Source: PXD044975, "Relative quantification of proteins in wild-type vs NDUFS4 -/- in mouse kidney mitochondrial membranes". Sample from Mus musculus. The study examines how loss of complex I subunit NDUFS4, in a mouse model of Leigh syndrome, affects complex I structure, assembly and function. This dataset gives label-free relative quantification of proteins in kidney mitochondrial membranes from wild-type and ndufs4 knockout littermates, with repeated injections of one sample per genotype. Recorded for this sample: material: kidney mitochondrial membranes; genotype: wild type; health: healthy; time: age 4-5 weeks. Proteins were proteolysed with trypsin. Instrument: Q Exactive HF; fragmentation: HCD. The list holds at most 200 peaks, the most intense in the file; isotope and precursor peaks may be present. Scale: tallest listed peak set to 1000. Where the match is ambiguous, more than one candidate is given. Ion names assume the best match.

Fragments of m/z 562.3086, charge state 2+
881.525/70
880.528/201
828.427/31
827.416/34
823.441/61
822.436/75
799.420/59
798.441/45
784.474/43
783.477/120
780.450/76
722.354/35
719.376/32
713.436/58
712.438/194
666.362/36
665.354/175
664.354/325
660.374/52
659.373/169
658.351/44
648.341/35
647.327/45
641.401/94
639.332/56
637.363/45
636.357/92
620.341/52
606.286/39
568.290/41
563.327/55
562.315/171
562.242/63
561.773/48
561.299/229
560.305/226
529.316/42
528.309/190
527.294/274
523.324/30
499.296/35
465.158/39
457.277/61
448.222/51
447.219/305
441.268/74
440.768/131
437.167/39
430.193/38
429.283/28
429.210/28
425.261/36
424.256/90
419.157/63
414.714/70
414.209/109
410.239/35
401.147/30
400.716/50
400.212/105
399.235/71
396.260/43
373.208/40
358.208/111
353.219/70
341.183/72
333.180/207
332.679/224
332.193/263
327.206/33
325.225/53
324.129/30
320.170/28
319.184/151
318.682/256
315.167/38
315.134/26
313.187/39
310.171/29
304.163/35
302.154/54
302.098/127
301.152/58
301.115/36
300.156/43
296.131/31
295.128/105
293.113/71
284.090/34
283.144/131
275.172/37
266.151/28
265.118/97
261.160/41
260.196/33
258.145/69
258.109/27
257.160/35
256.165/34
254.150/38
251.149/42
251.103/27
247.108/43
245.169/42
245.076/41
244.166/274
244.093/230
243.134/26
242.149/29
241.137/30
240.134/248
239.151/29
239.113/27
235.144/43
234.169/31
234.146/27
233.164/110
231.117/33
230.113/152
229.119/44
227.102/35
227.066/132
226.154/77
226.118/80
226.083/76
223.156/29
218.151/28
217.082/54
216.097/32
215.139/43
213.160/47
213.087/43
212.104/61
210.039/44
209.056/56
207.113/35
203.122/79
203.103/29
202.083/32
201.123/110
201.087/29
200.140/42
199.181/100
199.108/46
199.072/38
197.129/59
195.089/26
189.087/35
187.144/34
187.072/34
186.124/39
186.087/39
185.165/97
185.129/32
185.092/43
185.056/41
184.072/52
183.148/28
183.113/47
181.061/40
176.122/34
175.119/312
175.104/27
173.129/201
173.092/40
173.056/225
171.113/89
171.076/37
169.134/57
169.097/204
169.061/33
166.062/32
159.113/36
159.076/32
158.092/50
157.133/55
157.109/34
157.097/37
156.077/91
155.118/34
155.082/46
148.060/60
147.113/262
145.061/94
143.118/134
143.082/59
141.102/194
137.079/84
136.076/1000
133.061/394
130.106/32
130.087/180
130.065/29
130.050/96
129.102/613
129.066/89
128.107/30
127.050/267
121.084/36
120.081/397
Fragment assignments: y1 at 147.113; y2 at 244.166; y3 at 358.208; y4 at 457.277; y5 at 528.309; y6 at 641.401; y7 at 712.438; y8 at 783.477; y9 at 880.528; y9^2 at 440.768; b2 at 244.093; y1-18 at 129.102; y1-17 at 130.087; y2-18 at 226.154; y3-17 at 341.183; b2-18 at 226.083; b2-17 at 227.066; a2 at 216.097; y2 iso1 at 245.169; y9^2 iso1 at 441.268; y5 iso1 at 529.316; y7 iso1 at 713.436; y8 iso1 at 784.474; y9 iso1 at 881.525
Top candidate: DQPAAIAVNPK
Confidence in the match: 99%
Modified residues: none
Molecular formula: C49H82N14O16
Precursor mass error: -0.6 ppm
Share of listed intensity explained: 19%
Cleavages seen: 9 of 10
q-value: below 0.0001
Protein: Low-density lipoprotein receptor-related protein 2 (Lrp2, A2ARV4)
Residues: 4187-4197
Termini: one end was not made by the enzyme